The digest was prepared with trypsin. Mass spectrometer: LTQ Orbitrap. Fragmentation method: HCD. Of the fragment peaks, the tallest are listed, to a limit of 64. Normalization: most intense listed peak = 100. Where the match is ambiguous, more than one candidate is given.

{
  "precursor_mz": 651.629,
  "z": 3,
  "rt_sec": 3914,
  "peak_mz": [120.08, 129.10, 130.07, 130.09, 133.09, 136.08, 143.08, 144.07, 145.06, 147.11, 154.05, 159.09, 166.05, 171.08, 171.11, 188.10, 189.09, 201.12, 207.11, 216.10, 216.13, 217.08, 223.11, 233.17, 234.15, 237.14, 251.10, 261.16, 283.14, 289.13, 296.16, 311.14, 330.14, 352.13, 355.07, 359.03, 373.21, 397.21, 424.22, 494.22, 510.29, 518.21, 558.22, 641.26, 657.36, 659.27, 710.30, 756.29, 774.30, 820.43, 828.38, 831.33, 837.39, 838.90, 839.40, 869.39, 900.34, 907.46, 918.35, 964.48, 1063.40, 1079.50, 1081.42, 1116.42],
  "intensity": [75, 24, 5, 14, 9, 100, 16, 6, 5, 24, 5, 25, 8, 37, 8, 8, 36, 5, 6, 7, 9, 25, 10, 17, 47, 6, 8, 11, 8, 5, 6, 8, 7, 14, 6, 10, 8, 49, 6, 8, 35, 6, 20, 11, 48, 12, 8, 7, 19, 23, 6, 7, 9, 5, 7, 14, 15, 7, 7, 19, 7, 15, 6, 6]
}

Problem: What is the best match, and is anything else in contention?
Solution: NTPPTM[Oxidation]DTDGSYFLYSK
ID confidence: 0.99

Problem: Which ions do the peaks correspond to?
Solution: 120.08 -> imm F; 129.10 -> y1-H2O; 130.09 -> y1-NH3; 136.08 -> imm Y; 145.06 -> GS internal; 147.11 -> y1; 188.10 -> a2; 189.09 -> DT-CO internal; 216.10 -> b2; 216.13 -> y2-H2O; 217.08 -> DT internal; 223.11 -> SY-CO internal; 233.17 -> FL-CO internal; 234.15 -> y2; 251.10 -> SY internal; 261.16 -> FL internal; 283.14 -> YF-CO internal; 296.16 -> TPP internal; 311.14 -> YF internal; 397.21 -> y3; 424.22 -> YFL internal; 494.22 -> b5-NH3; 510.29 -> y4; 558.22 -> PPTM[Oxidation]D internal; 641.26 -> b6-NH3; 657.36 -> y5; 659.27 -> PPTM[Oxidation]DT internal; 756.29 -> b7-NH3; 820.43 -> y6; 837.39 -> y15-CH4SO^2+; 869.39 -> y15^2+; 907.46 -> y7; 964.48 -> y8; 1079.50 -> y9; 1116.42 -> b11-NH3

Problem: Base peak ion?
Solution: It is imm Y at m/z 136.08: the immonium ion of tyrosine.